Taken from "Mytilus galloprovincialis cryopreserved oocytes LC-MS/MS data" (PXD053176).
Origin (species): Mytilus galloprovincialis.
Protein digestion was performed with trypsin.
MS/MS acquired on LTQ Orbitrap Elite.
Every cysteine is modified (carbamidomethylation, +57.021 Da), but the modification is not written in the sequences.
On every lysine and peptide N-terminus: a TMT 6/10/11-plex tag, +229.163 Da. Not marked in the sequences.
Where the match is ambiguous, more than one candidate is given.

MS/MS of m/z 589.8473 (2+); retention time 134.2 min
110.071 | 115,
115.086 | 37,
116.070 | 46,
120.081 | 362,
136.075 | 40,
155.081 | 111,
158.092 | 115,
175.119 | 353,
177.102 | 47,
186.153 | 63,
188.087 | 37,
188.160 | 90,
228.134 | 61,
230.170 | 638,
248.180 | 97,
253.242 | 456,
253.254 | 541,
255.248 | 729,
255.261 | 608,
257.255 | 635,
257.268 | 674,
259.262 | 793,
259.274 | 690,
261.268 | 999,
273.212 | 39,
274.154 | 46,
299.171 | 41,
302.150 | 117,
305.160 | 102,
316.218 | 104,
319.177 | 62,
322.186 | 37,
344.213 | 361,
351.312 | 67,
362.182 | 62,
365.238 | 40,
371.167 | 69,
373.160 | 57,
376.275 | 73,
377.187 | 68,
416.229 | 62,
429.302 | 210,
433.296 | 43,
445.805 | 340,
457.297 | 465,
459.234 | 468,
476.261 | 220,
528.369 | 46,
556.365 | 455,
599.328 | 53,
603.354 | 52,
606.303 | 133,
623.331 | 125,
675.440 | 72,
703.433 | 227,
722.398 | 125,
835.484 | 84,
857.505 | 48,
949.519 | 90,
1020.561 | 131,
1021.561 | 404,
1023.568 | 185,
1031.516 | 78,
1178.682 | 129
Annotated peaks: y1 = 175.119, y2 = 322.186, y4 = 476.261, y5 = 623.331, y6 = 722.398, y7 = 835.484, b1 = 344.213, b2 = 457.297, b3 = 556.365, b4 = 703.433, b6 = 857.505, y1-NH3 = 158.092, y2-NH3 = 305.160, y3-NH3 = 362.182, y4-NH3 = 459.234, y5-NH3 = 606.303, a1 = 316.218, a2 = 429.302, a3 = 528.369, a4 = 675.440, parent = 1178.682, int(FPG) = 302.150, Imm-F = 120.081, whole tag = 230.170
ID: NIVFPGFR
Confidence: almost certain, 99%
PTMs: only the fixed ones; Chemical formula: C54[13C]4H88N13[15N]O12; Precursor mass error: -0.9 ppm; Backbone bonds with an ion: 6 of 7; Order taken from the database: P5-G6